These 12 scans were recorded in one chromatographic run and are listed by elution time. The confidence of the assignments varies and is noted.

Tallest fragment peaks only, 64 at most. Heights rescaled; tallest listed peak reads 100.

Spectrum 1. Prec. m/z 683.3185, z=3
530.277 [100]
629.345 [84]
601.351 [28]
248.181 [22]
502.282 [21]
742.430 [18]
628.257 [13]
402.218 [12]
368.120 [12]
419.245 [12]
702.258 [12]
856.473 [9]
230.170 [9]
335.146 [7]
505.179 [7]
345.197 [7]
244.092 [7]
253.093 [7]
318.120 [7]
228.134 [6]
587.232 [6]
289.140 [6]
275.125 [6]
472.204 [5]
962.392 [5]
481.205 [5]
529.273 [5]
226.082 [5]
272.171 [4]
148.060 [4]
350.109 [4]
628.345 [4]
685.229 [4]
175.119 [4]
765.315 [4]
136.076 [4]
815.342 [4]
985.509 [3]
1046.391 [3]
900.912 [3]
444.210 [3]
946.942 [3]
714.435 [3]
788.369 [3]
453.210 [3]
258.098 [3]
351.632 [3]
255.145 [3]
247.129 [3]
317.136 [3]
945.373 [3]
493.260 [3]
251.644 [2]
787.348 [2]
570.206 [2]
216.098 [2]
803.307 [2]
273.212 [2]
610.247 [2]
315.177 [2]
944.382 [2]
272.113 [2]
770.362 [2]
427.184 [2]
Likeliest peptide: no reliable match
Precursor neutral mass: 2046.934 Da

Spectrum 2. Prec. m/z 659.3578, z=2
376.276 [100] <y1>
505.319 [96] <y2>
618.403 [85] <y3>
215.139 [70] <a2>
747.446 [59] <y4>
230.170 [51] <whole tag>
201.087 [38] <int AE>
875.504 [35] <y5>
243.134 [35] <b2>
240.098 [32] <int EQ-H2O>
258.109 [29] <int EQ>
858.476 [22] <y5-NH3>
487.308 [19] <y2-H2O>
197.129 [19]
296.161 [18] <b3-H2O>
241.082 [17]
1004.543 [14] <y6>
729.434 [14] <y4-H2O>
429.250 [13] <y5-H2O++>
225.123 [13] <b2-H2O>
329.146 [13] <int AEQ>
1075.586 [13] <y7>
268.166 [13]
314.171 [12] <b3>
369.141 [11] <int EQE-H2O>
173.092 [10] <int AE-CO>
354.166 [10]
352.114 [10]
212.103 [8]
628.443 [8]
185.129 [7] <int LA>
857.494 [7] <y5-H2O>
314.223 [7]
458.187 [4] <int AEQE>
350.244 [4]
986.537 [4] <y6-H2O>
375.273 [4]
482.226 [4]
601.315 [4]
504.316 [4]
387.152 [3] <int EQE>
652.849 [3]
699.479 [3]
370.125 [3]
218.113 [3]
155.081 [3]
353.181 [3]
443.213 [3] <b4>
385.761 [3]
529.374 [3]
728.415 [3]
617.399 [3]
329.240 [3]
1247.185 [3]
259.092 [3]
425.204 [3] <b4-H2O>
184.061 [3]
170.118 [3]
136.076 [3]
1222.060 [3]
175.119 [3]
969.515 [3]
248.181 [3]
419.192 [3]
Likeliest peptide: ELAEQELEK(tmt)
Est. probability: 99%
Backbone bonds with an ion: 7 of 8; From protein: Plectin (PLEC, Q15149); Precursor neutral mass: 1316.701 Da

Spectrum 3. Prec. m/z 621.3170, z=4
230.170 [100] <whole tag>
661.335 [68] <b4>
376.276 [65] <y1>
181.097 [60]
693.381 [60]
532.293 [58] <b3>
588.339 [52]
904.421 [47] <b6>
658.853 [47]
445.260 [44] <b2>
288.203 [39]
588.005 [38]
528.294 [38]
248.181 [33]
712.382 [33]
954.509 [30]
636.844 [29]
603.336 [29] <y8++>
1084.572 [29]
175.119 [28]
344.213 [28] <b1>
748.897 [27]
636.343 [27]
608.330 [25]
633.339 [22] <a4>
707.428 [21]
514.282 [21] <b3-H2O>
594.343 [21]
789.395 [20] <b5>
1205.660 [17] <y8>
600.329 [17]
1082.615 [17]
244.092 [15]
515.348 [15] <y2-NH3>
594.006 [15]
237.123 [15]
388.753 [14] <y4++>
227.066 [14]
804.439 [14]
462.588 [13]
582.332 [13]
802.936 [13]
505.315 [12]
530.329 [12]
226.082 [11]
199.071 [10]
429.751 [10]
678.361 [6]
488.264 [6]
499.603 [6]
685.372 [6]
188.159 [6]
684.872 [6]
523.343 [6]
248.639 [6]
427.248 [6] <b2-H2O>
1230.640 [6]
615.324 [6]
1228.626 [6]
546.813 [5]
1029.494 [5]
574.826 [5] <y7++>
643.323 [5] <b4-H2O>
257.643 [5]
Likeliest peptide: (tmt)-NTSEQDQPM(ox)GGWEMIRK(tmt) with an M+1 precursor
Est. probability: 75%
Runners-up: (tmt)-NTSEQDQP(ox)MGGWEMIRK(tmt) with an M+1 precursor (15%)
Positional isomers that this scan does not fully resolve.
From protein: Lamin-B1 (LMNB1, P20700); Precursor neutral mass: 2481.239 Da (M+1 peak)

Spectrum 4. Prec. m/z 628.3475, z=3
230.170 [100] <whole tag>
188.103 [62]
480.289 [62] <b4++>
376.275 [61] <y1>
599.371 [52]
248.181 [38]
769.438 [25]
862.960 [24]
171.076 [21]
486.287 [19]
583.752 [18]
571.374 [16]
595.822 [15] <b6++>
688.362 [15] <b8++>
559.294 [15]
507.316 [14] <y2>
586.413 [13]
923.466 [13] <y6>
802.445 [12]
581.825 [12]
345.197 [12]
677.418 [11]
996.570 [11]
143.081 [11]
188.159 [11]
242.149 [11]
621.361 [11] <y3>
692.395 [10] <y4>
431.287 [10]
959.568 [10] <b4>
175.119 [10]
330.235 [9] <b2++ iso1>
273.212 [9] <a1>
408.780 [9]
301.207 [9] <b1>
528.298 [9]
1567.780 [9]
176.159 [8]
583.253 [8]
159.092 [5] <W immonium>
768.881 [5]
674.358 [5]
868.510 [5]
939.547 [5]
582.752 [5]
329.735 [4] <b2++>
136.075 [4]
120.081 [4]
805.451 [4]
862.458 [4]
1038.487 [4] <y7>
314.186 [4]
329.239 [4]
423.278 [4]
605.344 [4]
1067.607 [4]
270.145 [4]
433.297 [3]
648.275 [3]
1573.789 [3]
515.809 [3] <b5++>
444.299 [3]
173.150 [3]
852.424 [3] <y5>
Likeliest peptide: (tmt)-AK(tmt)WDAC(cam)ANMK(tmt) with an M+1 precursor
Est. probability: 99%
Backbone bonds with an ion: 9 of 9; From protein: Lysophospholipid acyltransferase 5 (LPCAT3, Q6P1A2); Precursor neutral mass: 1882.021 Da (M+1 peak)

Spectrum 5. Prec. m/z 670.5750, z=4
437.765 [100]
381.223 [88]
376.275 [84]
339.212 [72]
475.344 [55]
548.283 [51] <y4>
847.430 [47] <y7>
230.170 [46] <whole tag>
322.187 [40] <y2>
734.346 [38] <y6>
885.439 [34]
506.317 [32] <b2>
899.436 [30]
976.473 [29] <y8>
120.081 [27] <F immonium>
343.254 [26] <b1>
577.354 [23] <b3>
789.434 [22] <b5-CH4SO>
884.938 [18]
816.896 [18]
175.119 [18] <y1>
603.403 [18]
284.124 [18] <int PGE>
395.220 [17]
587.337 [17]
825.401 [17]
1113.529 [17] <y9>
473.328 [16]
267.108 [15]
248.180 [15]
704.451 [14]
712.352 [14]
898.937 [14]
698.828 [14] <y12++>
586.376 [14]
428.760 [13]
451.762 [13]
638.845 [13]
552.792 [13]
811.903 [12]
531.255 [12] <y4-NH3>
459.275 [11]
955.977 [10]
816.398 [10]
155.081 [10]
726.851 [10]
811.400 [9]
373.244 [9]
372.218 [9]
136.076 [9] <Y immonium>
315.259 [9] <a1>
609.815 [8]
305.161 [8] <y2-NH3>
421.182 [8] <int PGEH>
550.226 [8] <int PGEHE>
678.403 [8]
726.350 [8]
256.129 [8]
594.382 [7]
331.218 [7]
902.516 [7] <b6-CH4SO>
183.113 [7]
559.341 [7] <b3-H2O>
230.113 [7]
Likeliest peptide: (tmt)-IYAM(ox)EISDNPGEHELGEPEFR with an M+1 precursor
Est. probability: 85%
Backbone bonds with an ion: 11 of 20; From protein: Adipocyte enhancer-binding protein 1 (AEBP1, Q8IUX7); Precursor neutral mass: 2678.271 Da (M+1 peak)

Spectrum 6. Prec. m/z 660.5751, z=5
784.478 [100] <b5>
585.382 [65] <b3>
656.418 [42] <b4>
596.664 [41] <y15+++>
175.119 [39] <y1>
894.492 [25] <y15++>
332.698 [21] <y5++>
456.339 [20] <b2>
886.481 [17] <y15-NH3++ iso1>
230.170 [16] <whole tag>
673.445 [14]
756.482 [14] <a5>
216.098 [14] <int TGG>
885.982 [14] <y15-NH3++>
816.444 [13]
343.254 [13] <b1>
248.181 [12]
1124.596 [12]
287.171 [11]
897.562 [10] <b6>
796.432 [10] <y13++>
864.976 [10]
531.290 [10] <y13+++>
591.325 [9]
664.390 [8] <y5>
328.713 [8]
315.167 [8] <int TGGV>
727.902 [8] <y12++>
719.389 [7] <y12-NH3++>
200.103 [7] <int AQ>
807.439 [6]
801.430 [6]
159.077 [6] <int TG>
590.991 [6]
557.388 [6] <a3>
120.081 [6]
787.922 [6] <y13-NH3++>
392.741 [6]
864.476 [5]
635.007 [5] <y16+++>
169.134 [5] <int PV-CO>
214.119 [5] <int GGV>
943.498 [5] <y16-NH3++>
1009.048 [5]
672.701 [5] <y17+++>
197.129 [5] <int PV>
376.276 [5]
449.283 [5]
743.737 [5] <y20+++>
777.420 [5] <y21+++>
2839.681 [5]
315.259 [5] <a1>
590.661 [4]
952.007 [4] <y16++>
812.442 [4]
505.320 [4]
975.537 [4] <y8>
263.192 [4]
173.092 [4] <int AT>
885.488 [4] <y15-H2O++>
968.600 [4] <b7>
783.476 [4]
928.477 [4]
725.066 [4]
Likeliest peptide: (tmt)-LLEAQIATGGVIDPVHSHRVPVDVAYRR with an M+1 precursor
Est. probability: 99%
Backbone bonds with an ion: 16 of 27; Precursor neutral mass: 3297.839 Da (M+1 peak)

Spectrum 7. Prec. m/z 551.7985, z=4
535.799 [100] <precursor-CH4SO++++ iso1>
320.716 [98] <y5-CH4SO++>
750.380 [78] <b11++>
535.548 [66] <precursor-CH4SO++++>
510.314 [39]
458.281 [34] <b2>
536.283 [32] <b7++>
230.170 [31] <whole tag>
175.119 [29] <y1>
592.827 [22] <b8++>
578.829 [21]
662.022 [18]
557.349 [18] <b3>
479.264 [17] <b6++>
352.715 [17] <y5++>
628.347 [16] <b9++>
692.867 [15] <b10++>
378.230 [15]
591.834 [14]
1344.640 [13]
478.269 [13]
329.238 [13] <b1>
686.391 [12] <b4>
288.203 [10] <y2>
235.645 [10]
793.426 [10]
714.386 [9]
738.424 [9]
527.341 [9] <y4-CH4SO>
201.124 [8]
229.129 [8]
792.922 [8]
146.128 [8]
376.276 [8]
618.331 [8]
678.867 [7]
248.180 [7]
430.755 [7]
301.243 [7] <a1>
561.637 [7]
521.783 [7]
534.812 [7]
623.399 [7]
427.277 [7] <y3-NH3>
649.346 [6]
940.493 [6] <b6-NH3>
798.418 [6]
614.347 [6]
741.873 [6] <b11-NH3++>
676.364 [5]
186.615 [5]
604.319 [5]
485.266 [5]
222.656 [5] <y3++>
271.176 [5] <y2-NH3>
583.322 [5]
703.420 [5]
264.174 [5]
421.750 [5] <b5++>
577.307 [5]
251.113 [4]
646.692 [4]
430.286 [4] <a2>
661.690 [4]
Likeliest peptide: (tmt)-VEVERDNLAEDIM(ox)RLR with an M+1 precursor
Est. probability: 99%
Backbone bonds with an ion: 14 of 15; From protein: Vimentin (VIM, P08670); Precursor neutral mass: 2203.165 Da (M+1 peak)

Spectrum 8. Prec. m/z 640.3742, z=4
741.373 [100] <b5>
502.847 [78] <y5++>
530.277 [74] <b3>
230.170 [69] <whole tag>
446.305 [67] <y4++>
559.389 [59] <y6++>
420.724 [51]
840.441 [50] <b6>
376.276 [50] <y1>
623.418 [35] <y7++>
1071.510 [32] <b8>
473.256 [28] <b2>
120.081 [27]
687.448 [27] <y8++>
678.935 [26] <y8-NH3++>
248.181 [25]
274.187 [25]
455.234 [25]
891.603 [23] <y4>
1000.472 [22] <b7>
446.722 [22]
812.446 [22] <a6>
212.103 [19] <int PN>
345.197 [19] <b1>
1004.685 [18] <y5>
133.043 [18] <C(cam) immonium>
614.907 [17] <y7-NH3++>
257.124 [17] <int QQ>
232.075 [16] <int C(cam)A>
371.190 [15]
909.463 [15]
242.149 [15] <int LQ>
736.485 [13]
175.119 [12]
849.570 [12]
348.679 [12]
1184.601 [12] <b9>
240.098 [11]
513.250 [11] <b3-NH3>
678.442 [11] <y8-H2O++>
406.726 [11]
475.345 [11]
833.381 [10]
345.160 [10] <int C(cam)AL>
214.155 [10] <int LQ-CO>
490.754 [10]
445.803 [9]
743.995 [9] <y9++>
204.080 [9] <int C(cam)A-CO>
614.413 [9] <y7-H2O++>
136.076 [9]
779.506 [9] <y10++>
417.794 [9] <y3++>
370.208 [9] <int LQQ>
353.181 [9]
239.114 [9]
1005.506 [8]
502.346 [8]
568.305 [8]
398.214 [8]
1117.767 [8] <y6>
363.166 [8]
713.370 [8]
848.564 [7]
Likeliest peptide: (tmt)-DQGPNVC(cam)ALQQILGTK(tmt)K(tmt) with an M+1 precursor
Est. probability: 99%
Backbone bonds with an ion: 14 of 16; From protein: Periostin (POSTN, Q15063); Precursor neutral mass: 2557.468 Da (M+1 peak)

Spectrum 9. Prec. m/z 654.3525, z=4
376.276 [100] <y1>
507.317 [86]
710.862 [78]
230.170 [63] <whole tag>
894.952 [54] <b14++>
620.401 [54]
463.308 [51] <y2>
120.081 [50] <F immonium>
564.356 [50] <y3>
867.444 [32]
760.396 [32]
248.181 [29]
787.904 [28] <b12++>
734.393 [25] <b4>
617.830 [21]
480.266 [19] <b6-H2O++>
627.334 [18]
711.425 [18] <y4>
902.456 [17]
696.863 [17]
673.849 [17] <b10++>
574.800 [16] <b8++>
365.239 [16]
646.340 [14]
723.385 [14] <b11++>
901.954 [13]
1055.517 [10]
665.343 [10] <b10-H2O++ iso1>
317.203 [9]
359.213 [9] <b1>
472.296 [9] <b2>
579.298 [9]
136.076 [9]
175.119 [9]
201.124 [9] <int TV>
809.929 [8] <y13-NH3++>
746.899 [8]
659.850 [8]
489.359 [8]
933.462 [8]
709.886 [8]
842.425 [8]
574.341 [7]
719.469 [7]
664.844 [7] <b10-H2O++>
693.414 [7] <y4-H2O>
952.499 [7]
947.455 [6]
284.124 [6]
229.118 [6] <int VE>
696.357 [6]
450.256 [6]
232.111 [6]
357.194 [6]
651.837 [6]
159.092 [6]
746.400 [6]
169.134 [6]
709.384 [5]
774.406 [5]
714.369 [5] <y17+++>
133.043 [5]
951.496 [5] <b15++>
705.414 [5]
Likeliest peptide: (tmt)-EIFDSRGNPTVEVDLFTSK(tmt) with an M+2 precursor
Est. probability: 90%
Backbone bonds with an ion: 12 of 18; From protein: Alpha-enolase (ENO1, P06733); Precursor neutral mass: 2613.381 Da (M+2 peak)

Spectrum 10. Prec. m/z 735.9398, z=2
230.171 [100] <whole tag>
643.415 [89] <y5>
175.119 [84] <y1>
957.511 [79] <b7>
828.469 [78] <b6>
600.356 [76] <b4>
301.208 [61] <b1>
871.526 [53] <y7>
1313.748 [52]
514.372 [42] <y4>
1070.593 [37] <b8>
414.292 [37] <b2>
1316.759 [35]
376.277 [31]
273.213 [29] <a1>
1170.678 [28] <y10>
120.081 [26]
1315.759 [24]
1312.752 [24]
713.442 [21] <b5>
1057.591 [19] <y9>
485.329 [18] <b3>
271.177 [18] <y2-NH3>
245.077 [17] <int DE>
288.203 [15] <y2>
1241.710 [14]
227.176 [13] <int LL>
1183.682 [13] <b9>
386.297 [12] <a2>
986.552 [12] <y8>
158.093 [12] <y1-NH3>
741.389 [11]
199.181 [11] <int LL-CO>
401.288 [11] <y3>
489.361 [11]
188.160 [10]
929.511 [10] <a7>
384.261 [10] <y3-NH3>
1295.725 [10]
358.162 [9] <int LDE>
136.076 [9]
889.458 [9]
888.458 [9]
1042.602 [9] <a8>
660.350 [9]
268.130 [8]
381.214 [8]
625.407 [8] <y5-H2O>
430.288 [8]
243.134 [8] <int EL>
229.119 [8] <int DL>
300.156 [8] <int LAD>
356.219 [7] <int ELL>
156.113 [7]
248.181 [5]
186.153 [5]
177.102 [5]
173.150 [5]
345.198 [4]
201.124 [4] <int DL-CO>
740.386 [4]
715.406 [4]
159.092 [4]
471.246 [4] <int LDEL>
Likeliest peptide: (tmt)-ALADLDELLIR
Est. probability: 99%
Backbone bonds with an ion: 10 of 10; From protein: Basement membrane-specific heparan sulfate proteoglycan core protein (HSPG2, P98160); Precursor neutral mass: 1469.865 Da

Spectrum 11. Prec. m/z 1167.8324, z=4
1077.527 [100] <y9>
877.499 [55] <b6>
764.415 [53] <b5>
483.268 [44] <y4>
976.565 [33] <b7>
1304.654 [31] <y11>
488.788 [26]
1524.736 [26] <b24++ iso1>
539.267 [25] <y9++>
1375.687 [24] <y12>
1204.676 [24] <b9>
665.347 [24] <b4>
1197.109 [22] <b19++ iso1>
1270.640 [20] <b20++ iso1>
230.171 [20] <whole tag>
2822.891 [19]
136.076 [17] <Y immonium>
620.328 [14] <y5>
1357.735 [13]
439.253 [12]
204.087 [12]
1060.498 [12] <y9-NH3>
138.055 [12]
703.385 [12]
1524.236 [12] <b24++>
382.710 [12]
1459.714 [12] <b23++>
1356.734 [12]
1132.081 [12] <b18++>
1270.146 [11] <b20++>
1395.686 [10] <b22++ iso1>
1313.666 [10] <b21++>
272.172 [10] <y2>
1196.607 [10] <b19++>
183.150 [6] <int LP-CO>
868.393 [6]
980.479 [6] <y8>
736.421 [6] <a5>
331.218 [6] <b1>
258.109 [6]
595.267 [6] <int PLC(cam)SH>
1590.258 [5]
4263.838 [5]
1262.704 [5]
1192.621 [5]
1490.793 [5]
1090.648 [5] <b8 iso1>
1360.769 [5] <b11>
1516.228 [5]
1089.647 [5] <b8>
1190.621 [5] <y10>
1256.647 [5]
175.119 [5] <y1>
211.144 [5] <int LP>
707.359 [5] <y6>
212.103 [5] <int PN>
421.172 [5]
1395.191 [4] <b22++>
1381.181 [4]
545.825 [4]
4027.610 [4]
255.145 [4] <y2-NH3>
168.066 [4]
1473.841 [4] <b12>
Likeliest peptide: (tmt)-TYGNVLVLDGVIQC(cam)TERDEFSYQ(deam)EMIANLPLC(cam)SHPNPR with an M+2 precursor
Est. probability: 55%
Runners-up: (tmt)-TYGNVLVLDGVIQC(cam)TERDEFSYQEMIANLPLC(cam)SHPNPR with an M+3 precursor (30%)
Either deamidation, or the instrument picked a heavier isotope.
From protein: Spermidine synthase (SRM, P19623); Precursor neutral mass: 4667.300 Da (M+2 peak)

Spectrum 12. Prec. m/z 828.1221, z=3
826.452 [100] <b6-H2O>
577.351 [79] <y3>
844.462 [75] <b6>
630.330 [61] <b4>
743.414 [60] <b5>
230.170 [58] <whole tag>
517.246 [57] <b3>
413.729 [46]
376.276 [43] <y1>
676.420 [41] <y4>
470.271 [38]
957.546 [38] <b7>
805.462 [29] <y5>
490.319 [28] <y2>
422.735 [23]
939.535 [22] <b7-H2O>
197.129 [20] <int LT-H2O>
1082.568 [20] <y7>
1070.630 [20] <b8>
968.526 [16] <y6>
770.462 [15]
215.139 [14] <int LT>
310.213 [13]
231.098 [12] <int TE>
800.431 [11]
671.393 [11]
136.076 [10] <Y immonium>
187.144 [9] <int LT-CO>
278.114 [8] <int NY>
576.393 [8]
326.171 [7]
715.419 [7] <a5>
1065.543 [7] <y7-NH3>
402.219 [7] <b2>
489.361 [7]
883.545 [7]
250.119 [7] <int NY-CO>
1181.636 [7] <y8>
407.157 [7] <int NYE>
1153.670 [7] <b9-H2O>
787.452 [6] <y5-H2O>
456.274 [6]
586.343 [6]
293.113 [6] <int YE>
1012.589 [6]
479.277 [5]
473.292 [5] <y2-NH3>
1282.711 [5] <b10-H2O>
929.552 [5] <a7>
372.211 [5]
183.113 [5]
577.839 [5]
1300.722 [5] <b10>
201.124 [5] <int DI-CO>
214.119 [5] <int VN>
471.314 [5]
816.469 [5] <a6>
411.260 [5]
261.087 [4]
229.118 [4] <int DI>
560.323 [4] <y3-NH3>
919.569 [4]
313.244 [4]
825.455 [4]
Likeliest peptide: (tmt)-GDDILTILTEVNYEVSNK(tmt) with an M+1 precursor
Est. probability: 99%
Backbone bonds with an ion: 15 of 17; From protein: Caspase-8 (CASP8, Q14790); Precursor neutral mass: 2481.344 Da (M+1 peak)

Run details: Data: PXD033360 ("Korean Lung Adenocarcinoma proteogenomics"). Taxon: Homo sapiens. The sample: material: lung tissue; clinical group: never-smoker lung adenocarcinoma without EGFR or ALK alteration; extract: tryptic peptides, high-pH reversed-phase fraction, global proteome; fraction: 19. The protease used was trypsin. MS instrument: Q Exactive | fragmentation: HCD.